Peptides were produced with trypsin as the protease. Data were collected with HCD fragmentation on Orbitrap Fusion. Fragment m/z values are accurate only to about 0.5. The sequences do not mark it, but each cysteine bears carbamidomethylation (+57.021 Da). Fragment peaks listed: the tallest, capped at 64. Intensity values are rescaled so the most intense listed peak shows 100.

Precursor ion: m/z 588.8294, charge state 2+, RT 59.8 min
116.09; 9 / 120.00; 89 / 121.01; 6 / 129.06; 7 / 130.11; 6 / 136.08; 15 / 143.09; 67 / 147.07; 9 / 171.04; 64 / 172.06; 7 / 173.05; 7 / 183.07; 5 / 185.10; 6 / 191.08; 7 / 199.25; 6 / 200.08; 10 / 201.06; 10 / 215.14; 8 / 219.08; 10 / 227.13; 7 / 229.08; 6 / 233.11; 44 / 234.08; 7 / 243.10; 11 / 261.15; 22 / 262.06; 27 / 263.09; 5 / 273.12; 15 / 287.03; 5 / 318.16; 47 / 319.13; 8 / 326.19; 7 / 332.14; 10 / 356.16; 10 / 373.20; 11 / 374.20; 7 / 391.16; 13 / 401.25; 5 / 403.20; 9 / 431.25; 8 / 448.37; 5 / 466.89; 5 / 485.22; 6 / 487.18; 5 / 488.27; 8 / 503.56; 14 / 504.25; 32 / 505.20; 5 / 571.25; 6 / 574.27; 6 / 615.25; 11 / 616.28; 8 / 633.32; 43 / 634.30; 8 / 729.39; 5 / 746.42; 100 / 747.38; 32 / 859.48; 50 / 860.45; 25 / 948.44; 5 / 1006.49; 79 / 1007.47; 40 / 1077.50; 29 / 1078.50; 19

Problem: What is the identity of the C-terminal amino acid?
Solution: Lysine, symbol K.

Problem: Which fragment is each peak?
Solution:
y1 +K	147.07
y2 +D	262.06
y3 +E	391.16
y4 +L	504.25
y5 +E	633.32
y6 +L	746.42
y7 +L	859.48
y8 +F	1006.49
y9 +A	1077.50
b2 +VA	171.04
b3 +F	318.16
b4 +L	431.25
y1-18	129.06
y3-18	373.20
y4-17	487.18
y5-18	615.25
y6-17	729.39
a2	143.09
a4	403.20
imm(F)	120.00
y4 isotope	505.20
y5 isotope	634.30
y6 isotope	747.38
y7 isotope	860.45
y8 isotope	1007.47
y9 isotope	1078.50

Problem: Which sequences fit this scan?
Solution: VAFLLELEDK
Estimated probability: 99%

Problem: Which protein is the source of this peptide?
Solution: Ribosomal RNA-processing protein 12 (RRP12, Q12754), residues 6 to 15.